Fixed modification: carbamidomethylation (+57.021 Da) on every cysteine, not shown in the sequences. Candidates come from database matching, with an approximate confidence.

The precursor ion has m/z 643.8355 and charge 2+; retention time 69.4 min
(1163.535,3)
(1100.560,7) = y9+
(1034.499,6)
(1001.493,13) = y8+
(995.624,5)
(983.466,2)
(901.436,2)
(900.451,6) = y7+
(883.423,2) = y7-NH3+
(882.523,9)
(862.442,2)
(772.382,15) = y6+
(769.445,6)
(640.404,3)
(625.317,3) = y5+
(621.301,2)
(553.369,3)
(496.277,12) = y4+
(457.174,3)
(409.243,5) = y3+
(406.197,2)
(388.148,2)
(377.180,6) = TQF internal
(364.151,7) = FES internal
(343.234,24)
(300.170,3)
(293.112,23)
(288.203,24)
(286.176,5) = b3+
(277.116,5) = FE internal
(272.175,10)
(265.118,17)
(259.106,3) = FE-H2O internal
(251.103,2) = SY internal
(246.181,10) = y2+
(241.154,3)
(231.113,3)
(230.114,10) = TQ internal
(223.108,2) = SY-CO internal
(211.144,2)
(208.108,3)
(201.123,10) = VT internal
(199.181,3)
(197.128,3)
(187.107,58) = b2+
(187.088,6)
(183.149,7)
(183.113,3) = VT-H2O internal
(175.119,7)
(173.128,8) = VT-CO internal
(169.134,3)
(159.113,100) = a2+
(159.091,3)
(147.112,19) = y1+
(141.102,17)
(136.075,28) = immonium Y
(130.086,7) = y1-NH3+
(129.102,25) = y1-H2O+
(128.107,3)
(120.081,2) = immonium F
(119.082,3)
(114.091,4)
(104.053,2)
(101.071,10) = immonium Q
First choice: SVVTQFESYVK
Est. probability: 99%
PTMs: none | Elemental formula: C59H91N13O19 | Theoretical neutral mass: 1285.6554 Da | Precursor mass error: +0.8 ppm | Explained intensity: 63% | Bonds covered: 9 of 10 | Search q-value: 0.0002

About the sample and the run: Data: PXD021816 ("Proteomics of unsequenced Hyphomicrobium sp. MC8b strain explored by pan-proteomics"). The biological source of the sample is Hyphomicrobium sp. MC8b. Sample details: strain: MC8b; material: cells; medium: mineral minimal medium; time: exponential phase; genome: PRJEB40967. Proteins were proteolysed with trypsin. Instrument for these spectra: Q Exactive HF.